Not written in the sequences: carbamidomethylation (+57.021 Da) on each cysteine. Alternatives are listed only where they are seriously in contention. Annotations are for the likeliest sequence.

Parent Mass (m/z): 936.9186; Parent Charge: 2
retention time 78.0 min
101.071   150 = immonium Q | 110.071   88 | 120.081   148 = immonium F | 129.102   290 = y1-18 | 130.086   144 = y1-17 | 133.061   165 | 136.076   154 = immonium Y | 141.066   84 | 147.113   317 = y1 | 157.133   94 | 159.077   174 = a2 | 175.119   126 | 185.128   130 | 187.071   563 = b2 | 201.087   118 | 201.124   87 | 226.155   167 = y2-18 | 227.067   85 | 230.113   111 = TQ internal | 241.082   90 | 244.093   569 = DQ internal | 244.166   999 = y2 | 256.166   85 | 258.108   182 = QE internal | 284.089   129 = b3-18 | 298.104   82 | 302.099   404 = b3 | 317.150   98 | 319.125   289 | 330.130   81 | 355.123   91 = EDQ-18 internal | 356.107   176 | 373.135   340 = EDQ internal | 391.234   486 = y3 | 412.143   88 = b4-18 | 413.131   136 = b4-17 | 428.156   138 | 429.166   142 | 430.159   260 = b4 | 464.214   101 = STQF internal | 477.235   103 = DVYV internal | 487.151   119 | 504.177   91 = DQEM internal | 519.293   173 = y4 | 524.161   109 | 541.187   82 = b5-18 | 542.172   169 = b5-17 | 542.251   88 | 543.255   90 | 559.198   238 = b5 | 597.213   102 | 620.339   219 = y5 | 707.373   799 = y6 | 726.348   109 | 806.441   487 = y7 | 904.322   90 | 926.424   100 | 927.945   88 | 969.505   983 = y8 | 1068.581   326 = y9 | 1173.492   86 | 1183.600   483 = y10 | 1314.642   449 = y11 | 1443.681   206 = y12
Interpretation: GEDQEMDVYVSTQFPK, 99%
Calculated mass: 1871.8247 Da | Precursor mass error: -1.1 ppm | Bond coverage: 14 of 15 | Protein match: Aldehyde oxidase (AOX1, Q06278) | Organism: Homo sapiens | Measured neutral mass: 1871.823 Da | Order taken from the database: G1-E2

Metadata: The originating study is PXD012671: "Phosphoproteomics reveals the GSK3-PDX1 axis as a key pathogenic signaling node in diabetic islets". Species listed for the study: Homo sapiens and Mus musculus. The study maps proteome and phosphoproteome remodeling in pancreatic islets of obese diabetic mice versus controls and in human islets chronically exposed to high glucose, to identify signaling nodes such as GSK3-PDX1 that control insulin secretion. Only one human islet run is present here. Sample details: material: pancreatic islets. Proteolysis: trypsin. Precursors were fragmented using HCD; instrument: Q Exactive.